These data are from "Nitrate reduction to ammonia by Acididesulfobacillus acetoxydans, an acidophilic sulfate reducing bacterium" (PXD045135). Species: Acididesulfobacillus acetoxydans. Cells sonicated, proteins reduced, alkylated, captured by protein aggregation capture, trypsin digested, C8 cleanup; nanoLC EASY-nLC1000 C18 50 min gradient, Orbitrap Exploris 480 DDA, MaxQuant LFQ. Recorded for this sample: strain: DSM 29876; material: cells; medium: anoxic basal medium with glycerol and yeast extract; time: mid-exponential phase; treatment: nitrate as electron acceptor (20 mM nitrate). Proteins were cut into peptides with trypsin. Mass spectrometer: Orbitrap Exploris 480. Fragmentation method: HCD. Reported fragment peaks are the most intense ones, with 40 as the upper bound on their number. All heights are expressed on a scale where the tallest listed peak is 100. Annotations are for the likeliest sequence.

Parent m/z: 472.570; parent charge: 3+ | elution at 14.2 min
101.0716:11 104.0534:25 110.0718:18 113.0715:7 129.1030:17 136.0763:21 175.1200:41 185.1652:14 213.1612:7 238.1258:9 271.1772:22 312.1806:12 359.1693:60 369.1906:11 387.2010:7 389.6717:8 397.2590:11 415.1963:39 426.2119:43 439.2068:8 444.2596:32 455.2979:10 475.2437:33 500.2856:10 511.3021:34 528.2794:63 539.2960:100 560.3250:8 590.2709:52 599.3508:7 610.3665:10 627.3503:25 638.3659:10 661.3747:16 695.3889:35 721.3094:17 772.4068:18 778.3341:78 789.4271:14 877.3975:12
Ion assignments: imm M at 104.0534, imm H at 110.0718, imm Y at 136.0763, y1 at 175.1200, internal IV-CO at 185.1652, internal IV at 213.1612, y3++ at 238.1258, y2 at 312.1806, b3 at 369.1906, y6++ at 389.6717, b4 at 426.2119, y7++ at 439.2068, y3 at 475.2437, a5 at 511.3021, b5 at 539.2960, y4 at 590.2709, a6 at 610.3665, b6 at 638.3659, b7 at 695.3889, y5 at 721.3094, y6 at 778.3341, y7 at 877.3975
Leading candidate: RPDGIVGMDYHR
How sure: 99%
Modified residues: none; Calculated mass: 1414.6776 Da; Intensity explained: 61%; Cleavages seen: 9 of 11; Protein's organism: Acididesulfobacillus acetoxydans; Order taken from the database: R1-D3
Looks chimeric with: REEIVQTYHLK/3 at m/z 472.60, with y3 at 397.2590, b3 at 415.1963, b4 at 528.2794, y4 at 560.3250, b5 at 627.3503, y5 at 661.3747, y6 at 789.4271